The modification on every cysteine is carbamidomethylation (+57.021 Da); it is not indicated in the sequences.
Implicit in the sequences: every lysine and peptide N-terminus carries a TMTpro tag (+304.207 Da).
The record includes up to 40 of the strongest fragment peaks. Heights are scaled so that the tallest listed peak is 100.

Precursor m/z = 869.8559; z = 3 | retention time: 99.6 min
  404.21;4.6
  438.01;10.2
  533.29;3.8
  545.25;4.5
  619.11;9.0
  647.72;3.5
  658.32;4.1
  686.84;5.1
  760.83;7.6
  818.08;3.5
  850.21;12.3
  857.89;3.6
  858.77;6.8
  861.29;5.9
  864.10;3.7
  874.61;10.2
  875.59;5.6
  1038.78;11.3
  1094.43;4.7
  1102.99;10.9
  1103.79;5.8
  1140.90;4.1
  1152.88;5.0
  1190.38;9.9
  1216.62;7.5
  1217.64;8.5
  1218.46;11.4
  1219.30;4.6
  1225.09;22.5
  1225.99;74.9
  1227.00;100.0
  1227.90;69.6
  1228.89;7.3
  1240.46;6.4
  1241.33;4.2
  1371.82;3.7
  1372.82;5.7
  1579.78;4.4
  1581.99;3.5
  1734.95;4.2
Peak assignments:
- y5, 874.61
- y5++, 438.01
- y8 +EVD, 1217.64
- y10 +GP, 1371.82
- y15++, 1102.99
- b1 +V, 404.21
- b2 +E, 533.29
- b6++, 619.11
- b7++ +G, 647.72
- b8-H2O, 1372.82
- prec-H2O+++, 864.10
- y5 13C, 875.59
Match: VEGTLKGPEVDLKGPR (confidence 0.90)
Modified residues: only the fixed ones
Matched intensity: 16%
Bond coverage: 6 of 15
Protein's organism: Homo sapiens
Observed mass: 2606.546 Da
Order not fixed by the main ion series: G3-K6, E9-D11, L12-R16

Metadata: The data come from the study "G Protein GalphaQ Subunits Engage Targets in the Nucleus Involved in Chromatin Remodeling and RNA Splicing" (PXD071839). In terms of species, the sample is from Homo sapiens. Conditions of this sample: strain: HEK293A; material: cells; extract: streptavidin pulldown of biotinylated proteins; multiplexed conditions: Galphaq(Q209L)-TurboID, Galphaq(wild type)-TurboID, TurboID-CaaX control. The proteins underwent trypsin digestion. Mass spectrometer Orbitrap Fusion, fragmentation CID. Fragment tolerance: 0.5 m/z.